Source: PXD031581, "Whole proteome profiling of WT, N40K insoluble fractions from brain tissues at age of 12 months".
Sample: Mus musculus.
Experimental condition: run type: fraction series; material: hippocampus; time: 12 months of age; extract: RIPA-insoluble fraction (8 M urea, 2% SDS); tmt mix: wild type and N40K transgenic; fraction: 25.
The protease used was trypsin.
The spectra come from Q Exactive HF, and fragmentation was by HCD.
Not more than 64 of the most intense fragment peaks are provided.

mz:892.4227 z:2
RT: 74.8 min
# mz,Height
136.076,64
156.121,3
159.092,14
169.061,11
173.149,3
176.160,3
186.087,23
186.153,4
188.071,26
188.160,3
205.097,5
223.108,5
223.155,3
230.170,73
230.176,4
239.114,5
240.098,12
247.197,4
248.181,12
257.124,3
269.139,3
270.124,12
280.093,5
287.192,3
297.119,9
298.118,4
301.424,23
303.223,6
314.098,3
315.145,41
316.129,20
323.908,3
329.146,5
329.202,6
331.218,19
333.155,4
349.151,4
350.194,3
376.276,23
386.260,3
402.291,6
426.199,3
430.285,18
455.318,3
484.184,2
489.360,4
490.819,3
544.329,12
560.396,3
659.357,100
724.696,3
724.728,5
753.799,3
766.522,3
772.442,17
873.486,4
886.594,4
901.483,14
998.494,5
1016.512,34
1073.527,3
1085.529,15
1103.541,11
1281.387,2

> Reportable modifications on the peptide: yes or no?
Yes. Mods: a TMT 6/10/11-plex tag on the N-terminus.

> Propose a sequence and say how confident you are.
1. [+229.1629]-TVNDLEDSYGQQW (99%)

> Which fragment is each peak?
immonium Y 136.076, immonium W 159.092, int GQ 186.087, y(1) 205.097, cleaved tag 230.170, int QQ 257.124, a(1) 303.223, y(2)-18 315.145, y(2)-17 316.129, int VND 329.146, b(1) 331.218, y(2) 333.155, int YGQ 349.151, a(2) 402.291, b(2) 430.285, b(3) 544.329, b(4) 659.357, b(5) 772.442, a(6) 873.486, b(6) 901.483, b(7)-18 998.494, b(7) 1016.512, b(8)-18 1085.529, b(8) 1103.541

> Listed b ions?
b1, b2, b3, b4, b5, b6, b7 and b8.